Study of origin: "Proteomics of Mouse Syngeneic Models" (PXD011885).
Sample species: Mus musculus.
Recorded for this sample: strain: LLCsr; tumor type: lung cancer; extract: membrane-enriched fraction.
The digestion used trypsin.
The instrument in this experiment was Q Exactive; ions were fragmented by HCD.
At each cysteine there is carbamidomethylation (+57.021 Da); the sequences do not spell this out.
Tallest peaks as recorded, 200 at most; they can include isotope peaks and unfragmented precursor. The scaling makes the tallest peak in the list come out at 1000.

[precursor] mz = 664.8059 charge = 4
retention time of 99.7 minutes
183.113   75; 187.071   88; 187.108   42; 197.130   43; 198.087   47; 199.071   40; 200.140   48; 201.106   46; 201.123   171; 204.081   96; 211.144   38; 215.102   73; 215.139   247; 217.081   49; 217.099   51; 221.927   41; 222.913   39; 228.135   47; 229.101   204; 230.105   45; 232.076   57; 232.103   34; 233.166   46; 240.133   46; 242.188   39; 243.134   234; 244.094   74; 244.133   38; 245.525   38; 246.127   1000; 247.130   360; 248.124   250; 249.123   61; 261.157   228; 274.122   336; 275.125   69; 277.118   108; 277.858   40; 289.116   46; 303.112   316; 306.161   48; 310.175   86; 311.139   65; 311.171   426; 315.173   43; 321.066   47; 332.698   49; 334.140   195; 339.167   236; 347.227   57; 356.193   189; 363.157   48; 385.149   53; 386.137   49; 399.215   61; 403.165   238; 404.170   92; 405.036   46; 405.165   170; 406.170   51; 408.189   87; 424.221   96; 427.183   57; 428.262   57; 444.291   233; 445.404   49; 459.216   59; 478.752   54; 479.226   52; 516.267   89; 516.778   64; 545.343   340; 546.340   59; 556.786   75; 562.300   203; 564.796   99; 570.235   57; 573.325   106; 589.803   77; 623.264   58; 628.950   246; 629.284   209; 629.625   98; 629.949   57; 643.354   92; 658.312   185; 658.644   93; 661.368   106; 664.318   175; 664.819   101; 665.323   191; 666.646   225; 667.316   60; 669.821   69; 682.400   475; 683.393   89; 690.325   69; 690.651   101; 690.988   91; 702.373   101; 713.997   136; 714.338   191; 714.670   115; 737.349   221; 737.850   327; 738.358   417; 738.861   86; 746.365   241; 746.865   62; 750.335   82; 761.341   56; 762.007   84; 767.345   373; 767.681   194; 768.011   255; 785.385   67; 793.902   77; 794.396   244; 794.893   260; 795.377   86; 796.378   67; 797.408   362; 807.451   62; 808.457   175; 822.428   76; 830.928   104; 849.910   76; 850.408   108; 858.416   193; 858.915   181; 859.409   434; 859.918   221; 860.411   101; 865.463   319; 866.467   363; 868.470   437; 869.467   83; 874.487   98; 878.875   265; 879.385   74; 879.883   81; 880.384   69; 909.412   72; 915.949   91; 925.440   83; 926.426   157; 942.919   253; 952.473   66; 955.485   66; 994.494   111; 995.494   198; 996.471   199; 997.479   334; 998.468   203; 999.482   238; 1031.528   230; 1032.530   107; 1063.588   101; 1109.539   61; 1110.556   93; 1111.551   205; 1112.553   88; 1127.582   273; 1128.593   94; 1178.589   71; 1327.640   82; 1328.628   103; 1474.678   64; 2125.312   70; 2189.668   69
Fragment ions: y4 (444.291); y5 +T (545.343); y6 +H (682.400); y6^3 (228.135); y7^2 +D (399.215); y8 +A (868.470); y9 +Y (1031.528); y9^2 (516.267); y10 +F (1178.589); y10^2 (589.803); y11^2 +C (669.821); y14^2 +EEC (878.875); y15^2 +K (942.919); y15^3 (628.950); y16^2 +L (999.482); y16^3 (666.646); y17^3 +A (690.325); y18^3 +A (713.997); y19^3 +C (767.345); b2 +EG (187.071); b3 +G (244.094); y6-H2O^2 (332.698); b4-H2O (339.167); b6-H2O (570.235); CAA internal (303.112); y15^3+i (629.284); y15^3+2i (629.625); y18^3+i (714.338); y18^3+2i (714.670); y19^3+i (767.681); y19^3+2i (768.011); y8+i (869.467); y14^2+i (879.385); y14^2+2i (879.883); y14^2+3i (880.384); y9+i (1032.530)
Matches:
  EGGLCAALKEECCFYADHTGLVR | 50%
  EGGLCAALKEECCFYADHTGIVR | 50%